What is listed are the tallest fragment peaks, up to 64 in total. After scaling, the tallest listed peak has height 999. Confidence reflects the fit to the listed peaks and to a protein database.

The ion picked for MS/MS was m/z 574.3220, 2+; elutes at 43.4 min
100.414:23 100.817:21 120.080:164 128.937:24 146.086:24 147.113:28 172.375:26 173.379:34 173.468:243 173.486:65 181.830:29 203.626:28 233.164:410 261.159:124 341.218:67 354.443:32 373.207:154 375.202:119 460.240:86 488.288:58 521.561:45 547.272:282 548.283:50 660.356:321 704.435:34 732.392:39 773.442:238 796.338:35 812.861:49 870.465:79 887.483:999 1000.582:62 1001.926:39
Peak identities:
y1 147.11
y3 373.21
y4 460.24
y5 547.27
y6 660.36
y7 773.44
y8 887.48
b2 261.16
b3 375.20
b4 488.29
y8-NH3 870.47
a2 233.16
int INL 341.22
immonium F 120.08
Rank 1: FINLLSSPEK (secure, 99%)
Calculated mass: 1146.6285 Da
Mass error: +0.8 ppm
Share of listed intensity explained: 78%
Cleavages seen: 7 of 9
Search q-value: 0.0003
Source protein: Importin subunit alpha (imp1, B6JWR2)
Protein positions: 169-178
Species: Schizosaccharomyces japonicus
Measured neutral mass: 1146.629 Da

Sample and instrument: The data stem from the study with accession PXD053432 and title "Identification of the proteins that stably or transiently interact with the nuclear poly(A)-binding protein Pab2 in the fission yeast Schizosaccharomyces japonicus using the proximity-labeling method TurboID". Taxon: Schizosaccharomyces japonicus. The sample: material: vegetative cells; genotype: Pab2-TurboID fusion; treatment: bait: Pab2-TurboID proximity labeling; extract: streptavidin enrichment of biotinylated proteins. The proteins had been digested by trypsin. Instrument and fragmentation method: Orbitrap Fusion, HCD.